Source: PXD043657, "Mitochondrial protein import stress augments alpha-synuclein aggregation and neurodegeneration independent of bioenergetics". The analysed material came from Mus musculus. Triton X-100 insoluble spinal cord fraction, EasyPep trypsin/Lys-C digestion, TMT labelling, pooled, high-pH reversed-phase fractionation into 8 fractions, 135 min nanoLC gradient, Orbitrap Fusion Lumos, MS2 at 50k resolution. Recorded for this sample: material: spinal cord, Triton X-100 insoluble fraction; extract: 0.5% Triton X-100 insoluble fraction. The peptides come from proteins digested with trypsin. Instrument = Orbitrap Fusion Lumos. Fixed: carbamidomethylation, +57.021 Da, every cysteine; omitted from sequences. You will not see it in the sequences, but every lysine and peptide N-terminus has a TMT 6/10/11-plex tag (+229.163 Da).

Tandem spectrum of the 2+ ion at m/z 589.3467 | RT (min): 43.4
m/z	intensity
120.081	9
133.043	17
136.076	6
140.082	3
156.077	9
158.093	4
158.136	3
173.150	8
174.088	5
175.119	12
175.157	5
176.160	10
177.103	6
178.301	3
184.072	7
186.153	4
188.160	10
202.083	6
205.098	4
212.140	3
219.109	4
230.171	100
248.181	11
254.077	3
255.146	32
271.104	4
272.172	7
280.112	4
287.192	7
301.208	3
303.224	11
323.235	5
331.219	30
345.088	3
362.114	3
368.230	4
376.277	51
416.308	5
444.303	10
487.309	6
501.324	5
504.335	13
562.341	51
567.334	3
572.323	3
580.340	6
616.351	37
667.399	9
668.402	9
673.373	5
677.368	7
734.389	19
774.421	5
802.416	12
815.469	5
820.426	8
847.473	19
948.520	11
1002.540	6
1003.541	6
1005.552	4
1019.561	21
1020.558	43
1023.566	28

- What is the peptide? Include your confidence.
  TLGDGEK
Confidence in the match: 99%

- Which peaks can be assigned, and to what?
  230.171: intact tag, 303.224: a1, 331.219: b1, 376.277: y1, 416.308: a2, 444.303: b2, 487.309: y2-18, 501.324: b3, 562.341: y3, 580.340: precursor-18^2+, 616.351: b4, 673.373: b5, 677.368: y4, 734.389: y5, 774.421: a6, 802.416: b6, 847.473: y6

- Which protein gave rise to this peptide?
  Dystonin (Dst, Q91ZU6), residues 1458 to 1464.